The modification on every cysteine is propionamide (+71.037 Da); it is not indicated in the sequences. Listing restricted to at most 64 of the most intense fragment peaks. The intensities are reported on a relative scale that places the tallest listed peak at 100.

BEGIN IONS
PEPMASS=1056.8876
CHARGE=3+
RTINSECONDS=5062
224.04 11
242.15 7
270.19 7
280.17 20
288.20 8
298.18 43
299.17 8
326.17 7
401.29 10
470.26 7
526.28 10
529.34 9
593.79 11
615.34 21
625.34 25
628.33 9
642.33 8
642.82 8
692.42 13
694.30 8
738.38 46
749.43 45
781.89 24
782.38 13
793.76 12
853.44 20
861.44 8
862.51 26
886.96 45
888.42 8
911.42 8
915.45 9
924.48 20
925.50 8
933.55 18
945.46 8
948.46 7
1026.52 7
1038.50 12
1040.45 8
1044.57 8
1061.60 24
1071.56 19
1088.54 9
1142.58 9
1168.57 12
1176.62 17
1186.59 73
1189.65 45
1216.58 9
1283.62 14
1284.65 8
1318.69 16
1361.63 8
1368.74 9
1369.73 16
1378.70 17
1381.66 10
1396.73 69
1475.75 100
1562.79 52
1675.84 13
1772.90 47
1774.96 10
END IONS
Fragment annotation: y2 at 288.20, y3 at 401.29, y4 at 529.34, y5 at 692.42, y6 at 749.43, y7 at 862.51, y8 at 933.55, y9 at 1061.60, y10 at 1176.62, y12 at 1378.70, y13 at 1475.75, y13++ at 738.38, y14 at 1562.79, y14++ at 781.89, y15 at 1675.84, y16 at 1772.90, y16++ at 886.96, b2 at 242.15, b4 at 526.28, b5 at 625.34, b7 at 853.44, b8 at 924.48, b9 at 1071.56, b10 at 1186.59, b10++ at 593.79, b11 at 1283.62, b11++ at 642.33, b12 at 1396.73, y9-NH3 at 1044.57, b10-H2O at 1168.57, internal-PIS-H2O at 280.17, internal-PIS at 298.18, internal-DPL at 326.17, b11++ M+1 at 642.82
Interpretation: IQFHVLDAFDPLPISPSDDQALGYQLLR
Probability correct: 99%
Elemental formula: C146H222N36O43
Theoretical neutral mass: 3167.6291 Da
Intensity explained: 73%
Cleavages seen: 22 of 27
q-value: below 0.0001
Organism: Bos taurus
Precursor neutral mass: 3167.641 Da
Order not fixed by the main ion series: I1-Q2, F3-H4, L6-D7, S17-D18, L27-R28

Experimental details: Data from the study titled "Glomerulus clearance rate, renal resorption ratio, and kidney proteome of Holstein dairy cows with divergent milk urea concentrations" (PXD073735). Sample organism: Bos taurus. The sample: strain: German Holstein; material: kidney cortex and medulla; medium: total mixed ration, 15% crude protein. Protein digestion was performed with trypsin. Data were collected on Q Exactive HF.